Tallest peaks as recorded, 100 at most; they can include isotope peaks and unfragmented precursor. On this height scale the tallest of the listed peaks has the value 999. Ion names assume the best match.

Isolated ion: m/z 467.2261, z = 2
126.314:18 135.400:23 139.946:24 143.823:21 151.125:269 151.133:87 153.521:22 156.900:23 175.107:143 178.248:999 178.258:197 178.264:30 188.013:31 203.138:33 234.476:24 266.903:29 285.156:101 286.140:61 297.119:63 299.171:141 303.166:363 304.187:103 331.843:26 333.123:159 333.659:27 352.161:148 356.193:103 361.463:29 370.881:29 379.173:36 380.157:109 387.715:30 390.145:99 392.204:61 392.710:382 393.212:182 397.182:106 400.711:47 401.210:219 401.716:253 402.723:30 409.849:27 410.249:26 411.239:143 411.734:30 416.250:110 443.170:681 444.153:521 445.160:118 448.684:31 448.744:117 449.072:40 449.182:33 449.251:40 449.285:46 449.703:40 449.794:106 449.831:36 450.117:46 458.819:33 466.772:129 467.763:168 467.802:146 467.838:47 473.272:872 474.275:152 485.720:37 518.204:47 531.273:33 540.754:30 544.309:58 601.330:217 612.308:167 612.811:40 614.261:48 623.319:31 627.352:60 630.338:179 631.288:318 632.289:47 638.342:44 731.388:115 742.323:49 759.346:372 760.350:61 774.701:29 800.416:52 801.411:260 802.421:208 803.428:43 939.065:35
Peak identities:
m/z 175.107: y2
m/z 303.166: y3
m/z 416.250: y4
m/z 473.272: y5
m/z 544.309: y6
m/z 601.330: y7
m/z 333.123: b3
m/z 390.145: b4
m/z 518.204: b6
m/z 631.288: b7
m/z 759.346: b8
m/z 285.156: y3-18
m/z 286.140: y3-17
m/z 397.182: b5-64
m/z 443.170: b5-18
m/z 444.153: b5-17
m/z 614.261: b7-17
m/z 742.323: b8-17
m/z 299.171: int GIQ
m/z 356.193: int GIQG
m/z 445.160: b5-17 13C
m/z 474.275: y5 13C
m/z 632.289: b7 13C
m/z 760.350: b8 13C
First choice: GM[Oxidation]QGAGIQGV
Posterior probability: 0.99
Chemical formula: C37H64N12O14S
Theoretical neutral mass: 932.4386 Da
Mass error: -1.0 ppm
Bonds covered: 6 of 9
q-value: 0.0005
Source protein: Cleavage stimulation factor subunit 2 tau variant (CSTF2T, Q9H0L4)
Position in protein: 527-536
Taxon: Homo sapiens
Stretches of unproven order: G1-Q3, G9-V10

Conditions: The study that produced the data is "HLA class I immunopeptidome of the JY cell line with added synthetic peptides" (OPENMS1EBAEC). Sample: Homo sapiens. Recorded for this sample: strain: JY cell line. Enzyme field: none; sample not digested. Fragmentation was done with CID.